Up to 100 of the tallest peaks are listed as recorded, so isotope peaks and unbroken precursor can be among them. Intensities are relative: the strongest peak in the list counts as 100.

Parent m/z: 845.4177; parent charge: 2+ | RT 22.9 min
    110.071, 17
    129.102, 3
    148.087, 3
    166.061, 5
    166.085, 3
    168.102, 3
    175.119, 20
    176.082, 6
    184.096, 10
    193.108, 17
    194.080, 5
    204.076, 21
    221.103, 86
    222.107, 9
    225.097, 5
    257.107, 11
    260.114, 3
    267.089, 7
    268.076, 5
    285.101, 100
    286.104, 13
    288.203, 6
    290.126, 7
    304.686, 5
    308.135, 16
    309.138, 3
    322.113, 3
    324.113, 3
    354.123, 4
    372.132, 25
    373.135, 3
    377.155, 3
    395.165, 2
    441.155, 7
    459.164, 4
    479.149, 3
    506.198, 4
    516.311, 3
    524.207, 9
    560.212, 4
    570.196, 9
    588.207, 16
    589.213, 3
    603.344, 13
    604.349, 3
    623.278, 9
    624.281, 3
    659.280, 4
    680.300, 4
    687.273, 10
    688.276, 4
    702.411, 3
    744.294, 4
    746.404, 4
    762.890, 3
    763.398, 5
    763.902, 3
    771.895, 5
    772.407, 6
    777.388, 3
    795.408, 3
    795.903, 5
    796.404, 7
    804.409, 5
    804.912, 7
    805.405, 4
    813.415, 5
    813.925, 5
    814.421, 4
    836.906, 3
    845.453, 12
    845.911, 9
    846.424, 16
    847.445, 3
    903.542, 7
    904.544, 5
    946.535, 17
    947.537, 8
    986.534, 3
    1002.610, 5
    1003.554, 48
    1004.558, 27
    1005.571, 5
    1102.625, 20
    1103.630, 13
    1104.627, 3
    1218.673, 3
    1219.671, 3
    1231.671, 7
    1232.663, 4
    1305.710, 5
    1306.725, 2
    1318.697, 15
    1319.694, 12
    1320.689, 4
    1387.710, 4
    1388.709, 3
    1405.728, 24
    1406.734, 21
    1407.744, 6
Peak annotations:
  175.119 y1+ +R
  288.203 y2+ +I
  516.311 y3+ +K(+100.02)
  603.344 y4+ +S
  702.411 y5+ +V
  946.535 y7+ +PF
  1003.554 y8+ +G
  1102.625 y9+ +V
  1231.671 y10+ +E
  1318.697 y11+ +S
  1405.728 y12+ +S
  771.895 y13++ +H
  285.101 b2+ +M(+15.99)H
  372.132 b3+ +S
  459.164 b4+ +S
  588.207 b5+ +E
  687.273 b6+ +V
  744.294 b7+ +G
  986.534 y8-NH3+
  1387.710 y12-H2O+
  762.890 y13-H2O++
  221.103 b2-CH4SO+
  267.089 b2-H2O+
  308.135 b3-CH4SO+
  354.123 b3-H2O+
  395.165 b4-CH4SO+
  441.155 b4-H2O+
  524.207 b5-CH4SO+
  570.196 b5-H2O+
  623.278 b6-CH4SO+
  680.300 b7-CH4SO+
  257.107 a2+
  560.212 a5+
  659.280 a6+
  813.415 precursor-CH4SO++
  836.906 precursor-NH3++
  225.097 int(HS)
  110.071 imm(H)
  222.107 b2-CH4SO+ iso1
  286.104 b2+ iso1
  309.138 b3-CH4SO+ iso1
  373.135 b3+ iso1
  589.213 b5+ iso1
  604.349 y4+ iso1
  624.281 b6-CH4SO+ iso1
  688.276 b6+ iso1
  763.398 y13-H2O++ iso1
  763.902 y13-H2O++ iso2
  947.537 y7+ iso1
  1004.558 y8+ iso1
  1103.630 y9+ iso1
  1104.627 y9+ iso2
  1319.694 y11+ iso1
  1320.689 y11+ iso2
  1388.709 y12-H2O+ iso1
  1406.734 y12+ iso1
  1407.744 y12+ iso2
Putative peptide: M(+15.99)HSSEVGPFVSK(+100.02)IR (prob. 0.99)
Theoretical neutral mass: 1688.8192 Da
Precursor mass error: +1.0 ppm
Intensity explained: 74%
Organism: Mus musculus
Precursor neutral mass: 1688.821 Da

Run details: Organism of origin: Mus musculus. The enzyme used for digestion was trypsin. Acquired on Q Exactive HF with HCD.